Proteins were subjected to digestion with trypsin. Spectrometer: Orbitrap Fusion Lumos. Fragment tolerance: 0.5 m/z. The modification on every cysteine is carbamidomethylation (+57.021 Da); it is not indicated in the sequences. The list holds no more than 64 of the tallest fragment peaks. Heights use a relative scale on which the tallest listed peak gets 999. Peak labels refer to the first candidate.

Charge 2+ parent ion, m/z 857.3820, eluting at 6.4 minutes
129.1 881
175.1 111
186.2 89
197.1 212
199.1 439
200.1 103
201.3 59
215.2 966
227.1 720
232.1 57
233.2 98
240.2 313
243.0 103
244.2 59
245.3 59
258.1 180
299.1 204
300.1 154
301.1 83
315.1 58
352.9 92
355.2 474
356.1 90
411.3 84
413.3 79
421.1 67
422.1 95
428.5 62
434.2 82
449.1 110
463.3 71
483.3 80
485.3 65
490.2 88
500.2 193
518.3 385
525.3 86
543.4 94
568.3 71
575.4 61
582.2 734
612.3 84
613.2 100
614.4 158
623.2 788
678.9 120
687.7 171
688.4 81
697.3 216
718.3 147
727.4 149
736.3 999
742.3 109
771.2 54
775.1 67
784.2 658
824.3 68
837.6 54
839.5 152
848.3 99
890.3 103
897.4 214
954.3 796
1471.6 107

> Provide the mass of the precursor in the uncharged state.
It is 1712.749 Da, since (m/z − 1.00728) × 2 gives that value.

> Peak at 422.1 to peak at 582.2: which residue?
The separation is 160.1, consistent with cysteine (C) with carbamidomethylation at residue mass 160.0.

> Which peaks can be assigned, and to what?
175.1 [y(1)]; 422.1 [y(3)]; 582.2 [y(4)]; 697.3 [y(5)]; 784.2 [y(6)]; 897.4 [y(7)]; 449.1 [y(7)^2+]; 954.3 [y(8)]; 623.2 [y(10)^2+]; 687.7 [y(11)^2+]; 1471.6 [y(12)]; 736.3 [y(12)^2+]; 243.0 [b(2)]; 614.4 [y(10)-18^2+]; 678.9 [y(11)-18^2+]; 742.3 [b(6)-18]; 215.2 [a(2)]; 848.3 [parent-18^2+]

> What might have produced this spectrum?
EIPEKYGLSDCCSR
Probability: 99%
Also possible: nothing close

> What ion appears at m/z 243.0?
The annotation at m/z 243.0 is b(2), which stands for the first 2 residues (EI), charge 1+.